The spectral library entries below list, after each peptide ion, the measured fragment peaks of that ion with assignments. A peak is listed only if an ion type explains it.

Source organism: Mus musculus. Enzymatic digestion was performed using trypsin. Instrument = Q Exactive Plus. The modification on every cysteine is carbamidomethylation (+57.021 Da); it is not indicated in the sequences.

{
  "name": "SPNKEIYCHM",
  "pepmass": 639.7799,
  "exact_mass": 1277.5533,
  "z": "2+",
  "ions": [[110.072, 100, "H immonium"], [185.092, 62, "b2"], [287.117, 57, "y2"], [157.097, 51, "a2"], [852.340, 33, "y6"], [610.214, 31, "y4"], [723.295, 26, "y5"], [133.043, 24, "C(cam) immonium"], [447.147, 23, "y3"], [136.076, 21, "Y immonium"], [992.455, 19, "b8"], [102.055, 18, "E immonium"], [980.427, 17, "y7"], [1094.470, 17, "y8"], [281.124, 8, "b3-H2O"], [282.108, 8, "b3-NH3"], [167.082, 8, "b2-H2O"], [832.419, 8, "b7"], [669.354, 7, "b6"], [538.263, 7, "b5-H2O"], [834.319, 6, "y6-H2O"]]
}
Conf.: highly likely, 90%